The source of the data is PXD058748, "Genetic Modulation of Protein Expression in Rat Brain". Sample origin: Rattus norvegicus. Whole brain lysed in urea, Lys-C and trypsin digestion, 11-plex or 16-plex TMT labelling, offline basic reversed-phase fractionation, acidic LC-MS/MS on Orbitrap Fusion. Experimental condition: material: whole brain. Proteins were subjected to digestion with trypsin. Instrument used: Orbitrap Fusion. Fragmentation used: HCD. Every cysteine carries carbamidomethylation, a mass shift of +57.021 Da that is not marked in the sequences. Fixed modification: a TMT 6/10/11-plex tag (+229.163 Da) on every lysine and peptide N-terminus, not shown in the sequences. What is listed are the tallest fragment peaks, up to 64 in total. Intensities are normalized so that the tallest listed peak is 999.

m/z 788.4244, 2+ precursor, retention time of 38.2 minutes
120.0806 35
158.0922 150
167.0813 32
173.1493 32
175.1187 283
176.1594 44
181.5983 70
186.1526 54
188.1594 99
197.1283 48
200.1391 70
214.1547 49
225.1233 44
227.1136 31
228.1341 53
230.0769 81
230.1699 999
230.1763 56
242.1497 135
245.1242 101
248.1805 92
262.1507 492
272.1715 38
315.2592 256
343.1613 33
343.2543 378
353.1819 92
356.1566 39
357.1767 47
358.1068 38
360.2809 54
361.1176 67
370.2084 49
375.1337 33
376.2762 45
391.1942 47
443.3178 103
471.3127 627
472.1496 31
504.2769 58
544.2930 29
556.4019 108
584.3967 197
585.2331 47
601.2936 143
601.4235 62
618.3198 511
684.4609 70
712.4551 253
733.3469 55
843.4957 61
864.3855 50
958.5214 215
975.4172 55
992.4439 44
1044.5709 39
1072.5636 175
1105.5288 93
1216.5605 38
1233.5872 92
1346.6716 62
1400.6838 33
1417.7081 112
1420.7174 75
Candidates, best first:
#1 LQLQMDNLESR (99%)
Modifications: only the fixed ones
Chemical formula: C63[13C]4H115N18[15N]O22S
Calculated monoisotopic mass: 1574.8289 Da
Precursor error: +3.4 ppm
Share of listed intensity explained: 82%
Bond coverage: 10 of 10
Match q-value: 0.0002
Measured neutral mass: 1574.834 Da
Explained peaks: {"158.0922": "y1-NH3+", "175.1187": "y1+", "200.1391": "internal-NL-CO", "214.1547": "internal-QL-CO", "228.1341": "internal-NL", "230.0769": "internal-DN", "230.1699": "intact tag", "242.1497": "internal-QL", "245.1242": "y2-NH3+", "262.1507": "y2+", "315.2592": "a1+", "343.1613": "internal-DNL", "343.2543": "b1+", "357.1767": "internal-NLE", "361.1176": "internal-MDN", "370.2084": "internal-QLQ", "375.1337": "internal-QMD", "391.1942": "y3+", "443.3178": "a2+", "471.3127": "b2+", "504.2769": "y4+", "556.4019": "a3+", "584.3967": "b3+", "601.2936": "y5-NH3+", "618.3198": "y5+", "684.4609": "a4+", "712.4551": "b4+", "733.3469": "y6+", "843.4957": "b5+", "864.3855": "y7+", "958.5214": "b6+", "975.4172": "y8-NH3+", "992.4439": "y8+", "1044.5709": "a7+", "1072.5636": "b7+", "1105.5288": "y9+", "1216.5605": "y10-NH3+", "1233.5872": "y10+"}